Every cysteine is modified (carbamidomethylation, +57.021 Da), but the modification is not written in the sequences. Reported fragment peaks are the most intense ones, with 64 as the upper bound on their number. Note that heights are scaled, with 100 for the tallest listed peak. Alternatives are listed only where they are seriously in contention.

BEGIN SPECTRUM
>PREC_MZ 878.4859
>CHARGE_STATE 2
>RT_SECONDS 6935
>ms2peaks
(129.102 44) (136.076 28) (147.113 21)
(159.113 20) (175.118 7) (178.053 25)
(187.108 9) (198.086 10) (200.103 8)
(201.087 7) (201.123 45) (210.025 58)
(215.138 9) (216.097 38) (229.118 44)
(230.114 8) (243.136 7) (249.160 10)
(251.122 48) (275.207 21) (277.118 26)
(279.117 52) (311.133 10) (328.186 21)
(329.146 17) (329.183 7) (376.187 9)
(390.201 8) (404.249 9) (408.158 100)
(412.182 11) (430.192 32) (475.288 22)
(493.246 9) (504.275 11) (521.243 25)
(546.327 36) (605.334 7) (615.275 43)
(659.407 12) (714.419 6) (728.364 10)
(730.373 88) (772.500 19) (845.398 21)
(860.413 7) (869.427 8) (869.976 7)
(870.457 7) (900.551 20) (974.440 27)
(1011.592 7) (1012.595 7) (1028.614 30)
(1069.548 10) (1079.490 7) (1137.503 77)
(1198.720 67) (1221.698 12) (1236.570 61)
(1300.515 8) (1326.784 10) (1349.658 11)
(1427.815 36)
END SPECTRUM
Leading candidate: [Acetyl]-ASQTQGIQQLLAAEKK, probability 99%
Molecular formula: C75H130N22O26; Cleavages seen: 14 of 15; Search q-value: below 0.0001; Order taken from the database: A1-S2
Assignments: 147.11 y_1 | 275.21 y_2 | 404.25 y_3 | 475.29 y_4 | 546.33 y_5 | 659.41 y_6 | 772.50 y_7 | 900.55 y_8 | 1028.61 y_9 | 1198.72 y_11 | 1326.78 y_12 | 1427.82 y_13 | 714.42 y_13^2+ | 201.09 b_2 | 329.15 b_3 | 430.19 b_4 | 615.28 b_6 | 728.36 b_7 | 129.10 y_1-H2O | 1011.59 y_9-NH3 | 311.13 b_3-H2O | 412.18 b_4-H2O | 869.98 parent-NH3^2+ | 329.18 AEK internal | 1012.60 y_9-NH3 isotope
Probable co-eluting peptide: MFEIVYEDPETQQK/2 at m/z 878.91, with 279.12 b_2 | 408.16 b_3 | 504.28 y_4 | 521.24 b_4 | 730.37 y_6 | 845.40 y_7 | 974.44 y_8 | 1137.50 y_9 | 1236.57 y_10 | 1349.66 y_11

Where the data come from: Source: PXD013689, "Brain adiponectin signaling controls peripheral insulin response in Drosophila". The sample under study is from Drosophila melanogaster. Recorded for this sample: material: whole larvae lysate; extract: anti-Myc immunoprecipitation. Protein digestion was performed with trypsin. The peptides were measured on Q Exactive.